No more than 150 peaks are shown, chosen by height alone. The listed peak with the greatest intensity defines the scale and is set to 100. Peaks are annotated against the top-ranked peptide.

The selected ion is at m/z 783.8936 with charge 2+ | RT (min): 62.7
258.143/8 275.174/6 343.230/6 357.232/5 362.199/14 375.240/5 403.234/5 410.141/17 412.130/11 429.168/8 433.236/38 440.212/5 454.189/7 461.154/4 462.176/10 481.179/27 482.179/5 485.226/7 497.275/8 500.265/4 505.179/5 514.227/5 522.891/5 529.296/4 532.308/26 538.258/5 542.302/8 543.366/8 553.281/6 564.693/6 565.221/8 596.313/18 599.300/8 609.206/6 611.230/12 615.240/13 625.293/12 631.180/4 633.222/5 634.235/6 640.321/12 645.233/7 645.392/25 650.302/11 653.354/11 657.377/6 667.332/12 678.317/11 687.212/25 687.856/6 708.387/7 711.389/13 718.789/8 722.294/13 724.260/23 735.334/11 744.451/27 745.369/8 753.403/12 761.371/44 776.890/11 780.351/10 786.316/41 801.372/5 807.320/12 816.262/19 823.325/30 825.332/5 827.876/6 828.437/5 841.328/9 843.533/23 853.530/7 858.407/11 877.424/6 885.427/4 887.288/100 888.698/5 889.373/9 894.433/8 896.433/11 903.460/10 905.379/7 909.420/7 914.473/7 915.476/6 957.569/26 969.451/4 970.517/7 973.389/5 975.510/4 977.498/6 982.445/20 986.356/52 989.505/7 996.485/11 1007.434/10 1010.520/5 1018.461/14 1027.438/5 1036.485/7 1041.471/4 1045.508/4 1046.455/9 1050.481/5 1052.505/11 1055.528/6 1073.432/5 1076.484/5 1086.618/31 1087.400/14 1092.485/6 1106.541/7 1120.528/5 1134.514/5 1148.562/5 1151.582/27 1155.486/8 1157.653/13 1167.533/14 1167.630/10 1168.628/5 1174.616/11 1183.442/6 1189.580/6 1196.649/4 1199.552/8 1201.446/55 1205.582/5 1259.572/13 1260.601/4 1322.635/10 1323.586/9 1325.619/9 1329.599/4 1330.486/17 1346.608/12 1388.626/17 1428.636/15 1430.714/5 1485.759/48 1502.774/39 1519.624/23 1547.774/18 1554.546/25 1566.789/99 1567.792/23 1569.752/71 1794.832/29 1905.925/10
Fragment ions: 275.17 = y2, 362.20 = y3, 433.24 = y4, 532.31 = y5, 645.39 = y6, 744.45 = y7, 843.53 = y8, 957.57 = y9, 1086.62 = y10, 1157.65 = y11, 410.14 = b3, 481.18 = b4, 724.26 = b6, 823.33 = b7, 1205.58 = b11, 258.14 = y2-NH3, 905.38 = b8-NH3, 1018.46 = b9-NH3, 1566.79 = parent, 482.18 = b4 M+1, 1567.79 = parent M+1
Candidate peptides:
1) FDM(ox)AENVVIVASQK: firm
Molecular formula: C68H111N17O23S | Theoretical neutral mass: 1565.7759 Da | Protein match: E3 ubiquitin-protein ligase HUWE1 (HUWE1, Q7Z6Z7) | Protein positions: 3684-3697 | Protein's organism: Homo sapiens

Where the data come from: Species: Homo sapiens. Conditions of this sample: material: esophageal biopsy. Proteolytic enzyme: trypsin. Data were collected on timsTOF Pro 2.